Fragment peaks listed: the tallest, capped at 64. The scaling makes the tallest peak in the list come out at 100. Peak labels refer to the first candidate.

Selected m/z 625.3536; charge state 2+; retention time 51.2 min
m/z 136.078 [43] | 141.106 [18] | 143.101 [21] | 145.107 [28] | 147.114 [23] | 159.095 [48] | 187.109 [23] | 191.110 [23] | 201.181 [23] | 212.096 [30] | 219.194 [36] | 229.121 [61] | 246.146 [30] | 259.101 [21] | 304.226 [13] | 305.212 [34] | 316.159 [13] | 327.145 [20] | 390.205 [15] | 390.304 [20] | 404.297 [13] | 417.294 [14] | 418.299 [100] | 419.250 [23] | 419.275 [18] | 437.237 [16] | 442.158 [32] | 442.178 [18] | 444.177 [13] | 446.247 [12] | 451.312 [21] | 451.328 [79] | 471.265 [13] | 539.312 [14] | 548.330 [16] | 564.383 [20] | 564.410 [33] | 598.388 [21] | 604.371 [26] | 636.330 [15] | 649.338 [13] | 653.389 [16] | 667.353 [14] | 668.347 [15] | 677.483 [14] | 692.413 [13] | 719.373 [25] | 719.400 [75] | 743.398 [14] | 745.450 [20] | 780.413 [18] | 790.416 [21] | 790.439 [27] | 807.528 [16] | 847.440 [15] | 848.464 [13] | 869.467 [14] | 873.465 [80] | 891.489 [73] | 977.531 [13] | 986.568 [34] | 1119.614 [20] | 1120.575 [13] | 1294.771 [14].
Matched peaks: y2 +NI 246.146, b1 +(+304.21)-L 418.299, b2 +W 604.371, b3 +D 719.400, b4 +A 790.439, b5 +T 891.489, y2-NH3 229.121, b5-H2O 873.465, b6-H2O 986.568, a1 390.304, imm W 159.095, intact tag 305.212
Potential peptides:
1) (+304.21)-LWDATINI: 99%
Elemental formula: C51[13C]7H92N13[15N]O16 | Theoretical neutral mass: 1248.7021 Da | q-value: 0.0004 | Observed mass: 1248.693 Da | Residues the ladder does not order: N7-I8

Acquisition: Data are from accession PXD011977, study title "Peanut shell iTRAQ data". The sample analysed here came from Arachis hypogaea. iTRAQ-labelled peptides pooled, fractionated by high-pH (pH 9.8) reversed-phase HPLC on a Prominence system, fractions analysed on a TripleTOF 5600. Sample details: run type: fraction series; material: shell; extract: high-pH reversed-phase peptide fraction; itraq channels: mixed treatment conditions. Cleavage enzyme: trypsin. Run on TripleTOF 5600.